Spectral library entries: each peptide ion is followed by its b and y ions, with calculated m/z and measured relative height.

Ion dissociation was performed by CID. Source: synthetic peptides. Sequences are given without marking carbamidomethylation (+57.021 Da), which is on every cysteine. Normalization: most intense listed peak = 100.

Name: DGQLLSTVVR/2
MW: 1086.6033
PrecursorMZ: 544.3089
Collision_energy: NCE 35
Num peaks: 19
173.0557 1 b2
175.1190 6 y1
274.1874 15 y2
301.1143 24 b3
373.2558 11 y3
414.1983 34 b4
458.2847 6 y8(2+)
474.3035 22 y4
486.7955 6 y9(2+)
527.2824 80 b5
561.3355 100 y5
614.3144 13 b6
674.4196 61 y6
715.3621 3 b7
787.5036 36 y7
814.4305 7 b8
913.4989 12 b9
915.5622 1 y8
972.5837 1 y9

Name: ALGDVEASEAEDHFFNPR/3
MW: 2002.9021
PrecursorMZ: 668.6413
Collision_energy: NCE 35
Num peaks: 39
242.1499 1 b3
267.1452 1 y4(2+)
272.1717 1 y2
357.1768 3 b4
386.2146 1 y3
409.2088 1 y6(2+)
456.2453 3 b5
466.7223 1 y7(2+)
531.2436 1 y8(2+)
533.2831 1 y4
566.7621 2 y9(2+)
585.2878 2 b6
631.2834 2 y10(2+)
656.3250 5 b7
674.7994 2 y11(2+)
680.3515 1 y5
710.3180 13 y12(2+)
736.3204 1 b14(2+)
743.3570 1 b8
774.8393 29 y13(2+)
809.8546 1 b15(2+)
817.4104 1 y6
824.3735 16 y14(2+)
866.8761 1 b16(2+)
872.3996 2 b9
881.8870 8 y15(2+)
910.3977 100 y16(2+)
915.4025 1 b17(2+)
932.4373 1 y7
943.4367 1 b10
966.9398 1 y17(2+)
1061.4799 1 y8
1072.4794 1 b11
1132.5171 1 y9
1187.5062 1 b12
1261.5596 1 y10
1348.5917 1 y11
1419.6288 1 y12
1548.6714 1 y13

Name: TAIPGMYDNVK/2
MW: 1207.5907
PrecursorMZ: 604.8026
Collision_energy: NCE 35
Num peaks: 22
173.0921 1 b2
246.1812 1 y2
286.1761 15 b3
360.2242 1 y3
383.2289 1 b4
385.1811 1 y6(2+)
413.6918 1 y7(2+)
440.2504 1 b5
462.2182 86 y8(2+)
475.2511 1 y4
518.7603 27 y9(2+)
571.2908 2 b6
638.3144 2 y5
734.3542 1 b7
769.3549 1 y6
826.3763 2 y7
849.3811 1 b8
923.4291 100 y8
963.4241 1 b9
1036.5132 2 y9
1062.4924 1 b10
1107.5503 1 y10